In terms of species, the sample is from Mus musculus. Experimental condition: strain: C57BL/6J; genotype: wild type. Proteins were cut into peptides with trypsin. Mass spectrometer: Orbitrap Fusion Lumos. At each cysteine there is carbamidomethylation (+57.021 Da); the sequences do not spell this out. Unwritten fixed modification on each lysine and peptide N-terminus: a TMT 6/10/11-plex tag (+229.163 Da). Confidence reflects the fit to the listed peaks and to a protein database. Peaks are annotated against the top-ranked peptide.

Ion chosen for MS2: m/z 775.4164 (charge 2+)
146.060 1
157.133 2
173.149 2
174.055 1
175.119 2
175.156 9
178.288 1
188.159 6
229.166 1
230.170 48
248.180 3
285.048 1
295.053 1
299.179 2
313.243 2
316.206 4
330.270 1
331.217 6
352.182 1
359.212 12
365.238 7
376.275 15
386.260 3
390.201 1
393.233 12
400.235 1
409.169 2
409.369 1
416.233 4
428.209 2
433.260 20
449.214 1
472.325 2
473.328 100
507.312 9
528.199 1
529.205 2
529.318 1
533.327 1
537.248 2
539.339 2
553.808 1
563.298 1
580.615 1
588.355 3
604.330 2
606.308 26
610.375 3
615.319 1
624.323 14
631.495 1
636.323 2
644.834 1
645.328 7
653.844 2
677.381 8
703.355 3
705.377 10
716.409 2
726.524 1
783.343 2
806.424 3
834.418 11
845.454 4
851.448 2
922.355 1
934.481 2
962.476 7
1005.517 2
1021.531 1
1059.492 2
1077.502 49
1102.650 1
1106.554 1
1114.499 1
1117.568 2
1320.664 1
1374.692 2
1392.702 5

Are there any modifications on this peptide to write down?
Yes, this peptide has oxidation to kynurenine on W3.

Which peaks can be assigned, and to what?
473.328 (y2) | 1077.502 (b7) | 230.170 (whole tag) | 606.308 (b3) | 376.275 (y1) | 359.212 (b1) | 834.418 (b5) | 705.377 (b4) | 677.381 (a4) | 962.476 (b6) | 331.217 (a1) | 416.233 (b2) | 845.454 (y5) | 588.355 (y3) | 806.424 (a5) | 1059.492 (b7-H2O) | 716.409 (y4) | 1117.568 (y7-NH3) | 934.481 (a6)

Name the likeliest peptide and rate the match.
EGW(kyn)VEQDPK
Estimated confidence: good, 90%

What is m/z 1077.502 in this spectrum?
The ion b7 gives the peak at m/z 1077.502; it corresponds to the first 7 residues (EGWVEQD), charge 1+.